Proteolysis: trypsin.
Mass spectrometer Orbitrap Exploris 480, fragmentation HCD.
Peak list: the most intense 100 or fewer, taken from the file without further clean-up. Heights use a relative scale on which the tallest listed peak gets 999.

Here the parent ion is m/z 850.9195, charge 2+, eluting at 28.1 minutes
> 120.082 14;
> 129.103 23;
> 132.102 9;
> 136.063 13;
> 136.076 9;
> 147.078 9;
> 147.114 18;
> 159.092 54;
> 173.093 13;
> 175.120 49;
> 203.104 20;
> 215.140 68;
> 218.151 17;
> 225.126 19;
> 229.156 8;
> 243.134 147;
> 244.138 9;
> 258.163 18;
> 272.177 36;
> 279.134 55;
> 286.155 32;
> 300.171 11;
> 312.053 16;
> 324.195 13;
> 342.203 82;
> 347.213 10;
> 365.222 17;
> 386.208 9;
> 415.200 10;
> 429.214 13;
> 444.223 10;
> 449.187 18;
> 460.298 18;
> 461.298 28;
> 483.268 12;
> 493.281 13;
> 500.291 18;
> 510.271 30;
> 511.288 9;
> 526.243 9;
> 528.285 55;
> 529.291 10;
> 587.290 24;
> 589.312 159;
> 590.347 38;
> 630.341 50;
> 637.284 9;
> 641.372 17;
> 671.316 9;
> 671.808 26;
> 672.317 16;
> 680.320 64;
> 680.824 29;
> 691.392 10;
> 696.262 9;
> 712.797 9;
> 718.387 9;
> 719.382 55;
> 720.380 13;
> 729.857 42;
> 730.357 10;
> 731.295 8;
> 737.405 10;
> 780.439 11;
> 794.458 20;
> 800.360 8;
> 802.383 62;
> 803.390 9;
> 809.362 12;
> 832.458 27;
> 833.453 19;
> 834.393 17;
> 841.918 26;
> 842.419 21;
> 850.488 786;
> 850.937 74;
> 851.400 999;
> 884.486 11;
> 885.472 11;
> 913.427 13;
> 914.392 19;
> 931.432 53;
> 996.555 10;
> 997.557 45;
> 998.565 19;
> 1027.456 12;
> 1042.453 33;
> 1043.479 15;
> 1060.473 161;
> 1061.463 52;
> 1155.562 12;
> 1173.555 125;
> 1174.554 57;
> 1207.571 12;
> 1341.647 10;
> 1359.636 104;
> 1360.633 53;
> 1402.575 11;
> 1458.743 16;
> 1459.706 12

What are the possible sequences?
1. ELVWIEEGDHQFAK - 99%

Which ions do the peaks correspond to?
120.082 F immonium; 129.103 y1-H2O; 147.114 y1; 159.092 W immonium; 215.140 a2; 218.151 y2; 225.126 b2-H2O; 243.134 b2; 244.138 b2 isotope; 258.163 internal-VW-CO; 272.177 internal-WI-CO; 286.155 internal-VW; 300.171 internal-WI; 324.195 b3-H2O; 342.203 b3; 365.222 y3; 429.214 internal-WIE; 493.281 y4; 500.291 a4; 510.271 b4-H2O; 528.285 b4; 529.291 b4 isotope; 587.290 y10 2+; 630.341 y5; 641.372 b5; 671.316 y11-H2O 2+; 671.808 y11-NH3 2+; 680.320 y11 2+; 680.824 y11 2+ isotope; 729.857 y12 2+; 730.357 y12 2+ isotope; 802.383 y7; 803.390 y7 isotope; 841.918 parent-H2O 2+; 842.419 parent-H2O 2+ isotope; 913.427 y8-H2O; 914.392 y8-NH3; 931.432 y8; 1042.453 y9-H2O; 1060.473 y9; 1155.562 y10-H2O; 1173.555 y10; 1174.554 y10 isotope; 1341.647 y11-H2O; 1359.636 y11; 1360.633 y11 isotope

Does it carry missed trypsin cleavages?
No site was missed.

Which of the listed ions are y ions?
y1, y2, y3, y4, y5, y7, y8, y9, y10, y11 and y12.

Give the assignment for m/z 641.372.
m/z 641.372: b5, the first 5 residues (ELVWI), charge 1+.

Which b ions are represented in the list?
b2, b3, b4 and b5.